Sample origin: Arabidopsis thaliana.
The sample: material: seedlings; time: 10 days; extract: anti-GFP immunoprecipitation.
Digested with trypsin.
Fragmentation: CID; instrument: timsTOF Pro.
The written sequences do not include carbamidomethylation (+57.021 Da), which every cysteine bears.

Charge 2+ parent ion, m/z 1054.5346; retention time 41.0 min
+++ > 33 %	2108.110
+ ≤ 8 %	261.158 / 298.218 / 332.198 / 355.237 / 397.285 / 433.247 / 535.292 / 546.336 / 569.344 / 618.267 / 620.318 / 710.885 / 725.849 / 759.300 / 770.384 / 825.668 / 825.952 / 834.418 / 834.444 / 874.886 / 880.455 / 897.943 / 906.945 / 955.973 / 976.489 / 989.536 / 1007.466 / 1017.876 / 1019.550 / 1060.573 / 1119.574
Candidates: {"ALIVGDYKEAVDQCITANK": 0.90}
Modifications: only the fixed ones
Molecular formula: C91H150N24O31S
Intensity explained: 15%
Cleavages seen: 10 of 18
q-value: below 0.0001
Fragment annotation: 261.158 (y_2) | 332.198 (y_3) | 433.247 (y_4) | 546.336 (y_5) | 834.418 (y_7) | 1119.574 (y_10) | 770.384 (y_13++) | 298.218 (b_3) | 397.285 (b_4) | 569.344 (b_6) | 989.536 (b_9) | 1060.573 (b_10) | 880.455 (b_16-NH3++)